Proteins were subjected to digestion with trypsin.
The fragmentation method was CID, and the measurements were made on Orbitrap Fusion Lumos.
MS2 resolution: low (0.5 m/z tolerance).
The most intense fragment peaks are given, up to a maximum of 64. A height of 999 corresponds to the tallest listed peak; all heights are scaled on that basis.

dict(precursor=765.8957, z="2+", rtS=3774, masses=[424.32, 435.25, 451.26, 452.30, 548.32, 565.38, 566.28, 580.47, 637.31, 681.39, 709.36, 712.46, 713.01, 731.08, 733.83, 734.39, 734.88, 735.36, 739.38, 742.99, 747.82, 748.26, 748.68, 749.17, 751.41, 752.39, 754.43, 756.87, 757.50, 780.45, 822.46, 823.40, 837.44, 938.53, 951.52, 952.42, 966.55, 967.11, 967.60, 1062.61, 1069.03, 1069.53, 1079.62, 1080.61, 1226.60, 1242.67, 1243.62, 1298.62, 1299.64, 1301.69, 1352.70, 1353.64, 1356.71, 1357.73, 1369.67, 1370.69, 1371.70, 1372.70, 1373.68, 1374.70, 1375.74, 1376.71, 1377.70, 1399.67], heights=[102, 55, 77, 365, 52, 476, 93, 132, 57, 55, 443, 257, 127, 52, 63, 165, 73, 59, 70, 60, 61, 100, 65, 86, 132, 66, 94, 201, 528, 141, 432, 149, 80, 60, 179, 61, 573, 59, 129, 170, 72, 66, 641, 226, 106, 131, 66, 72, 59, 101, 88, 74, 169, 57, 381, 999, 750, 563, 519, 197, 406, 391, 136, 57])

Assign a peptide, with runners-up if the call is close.
[+304.2071]-FQEAGELYNR
Match probability: 0.99

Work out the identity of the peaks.
mz,ion
424.32,a1
435.25,y3-NH3
452.30,y3 or b1
548.32,y4-NH3
565.38,y4
566.28,y4 M+1
580.47,b2
681.39,a3
709.36,b3
734.39,y6-NH3
751.41,y6
756.87,precursor-H2O++
780.45,b4
822.46,y7
823.40,y7 M+1
837.44,b5
938.53,a6
951.52,y8
952.42,y8 M+1
966.55,b6
1062.61,b7-NH3
1079.62,y9 or b7
1242.67,b8
1243.62,b8 M+1
1356.71,b9
1357.73,b9 M+1

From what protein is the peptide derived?
Protein RRP5 homolog (PDCD11, Q14690), residues 1707 to 1716.

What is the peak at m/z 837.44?
The signal at m/z 837.44 corresponds to b5, namely the first 5 residues (FQEAG), charge 1+.

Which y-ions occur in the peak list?
y4, y6, y7 and y8.